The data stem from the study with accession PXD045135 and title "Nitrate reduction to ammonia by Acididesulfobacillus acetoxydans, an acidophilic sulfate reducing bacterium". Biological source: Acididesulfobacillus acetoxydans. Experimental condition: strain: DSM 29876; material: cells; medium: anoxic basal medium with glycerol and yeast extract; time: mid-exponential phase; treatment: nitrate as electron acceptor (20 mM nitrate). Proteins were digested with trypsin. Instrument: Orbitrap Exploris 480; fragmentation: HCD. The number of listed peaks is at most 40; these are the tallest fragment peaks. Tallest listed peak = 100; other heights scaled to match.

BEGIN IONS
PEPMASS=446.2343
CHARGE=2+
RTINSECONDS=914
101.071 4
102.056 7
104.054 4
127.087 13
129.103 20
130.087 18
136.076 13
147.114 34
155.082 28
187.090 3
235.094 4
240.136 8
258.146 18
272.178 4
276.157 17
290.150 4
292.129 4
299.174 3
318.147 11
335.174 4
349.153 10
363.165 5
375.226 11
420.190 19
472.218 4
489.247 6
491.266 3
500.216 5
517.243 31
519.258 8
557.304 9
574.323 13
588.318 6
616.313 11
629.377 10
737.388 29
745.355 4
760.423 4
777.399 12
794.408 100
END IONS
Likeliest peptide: PGYQAVEK [99%]
Modified residues: none | Theoretical neutral mass: 890.4498 Da | Precursor mass error: +4.8 ppm | Backbone bonds with an ion: 6 of 7 | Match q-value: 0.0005 | Peptide ends: one end was not made by the enzyme
Ion assignments: 101.071 = imm(Q), 102.056 = imm(E), 127.087 = a2+, 129.103 = y1-H2O+, 130.087 = y1-NH3+, 136.076 = imm(Y), 147.114 = y1+, 155.082 = b2+, 258.146 = y2-H2O+, 276.157 = y2+, 290.150 = a3+, 292.129 = int. YQ, 299.174 = int. QAV, 318.147 = b3+, 349.153 = int. GYQ, 363.165 = int. YQA, 375.226 = y3+, 420.190 = int. GYQA, 489.247 = a5+, 500.216 = b5-NH3+, 517.243 = b5+, 574.323 = y5+, 588.318 = a6+, 616.313 = b6+, 737.388 = y6+, 745.355 = b7+, 794.408 = y7+